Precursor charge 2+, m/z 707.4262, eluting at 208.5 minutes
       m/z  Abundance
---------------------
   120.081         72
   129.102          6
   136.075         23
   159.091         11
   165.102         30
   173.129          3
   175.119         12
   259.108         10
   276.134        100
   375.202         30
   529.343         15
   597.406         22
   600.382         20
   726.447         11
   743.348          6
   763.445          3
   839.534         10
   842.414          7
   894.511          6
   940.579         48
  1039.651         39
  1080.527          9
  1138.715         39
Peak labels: y1 +R at 175.119 | y5 at 597.406 | y6 +E at 726.447 | y7 +L at 839.534 | y8 +T at 940.579 | y9 +V at 1039.651 | y10 +V at 1138.715 | b2 +FQ at 276.134 | b3 +V at 375.202 | b2-NH3 at 259.108 | Imm-F at 120.081
Sequences that fit:
  FQVVTLEPLVLR: 99%
Modifications: none; Monoisotopic mass: 1412.8391 Da; Intensity explained: 74%; Backbone bonds with an ion: 7 of 11; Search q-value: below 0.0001; Protein match: Lipid/polyisoprenoid-binding YceI-like domain-containing protein (PP_0891, Q88PF9); Position in protein: 145-156; Protein's organism: Pseudomonas putida; Neutral mass: 1412.838 Da

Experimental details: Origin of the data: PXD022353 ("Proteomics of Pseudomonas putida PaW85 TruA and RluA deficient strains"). Taxonomy: Pseudomonas putida KT2440. Sample details: strain: PaW85 (KT2440 isogenic); material: whole cells; genotype: rluA deletion; medium: M9 glucose + casamino acids; time: mid-log phase. The proteins had been digested by trypsin. MS instrument: LTQ Orbitrap XL.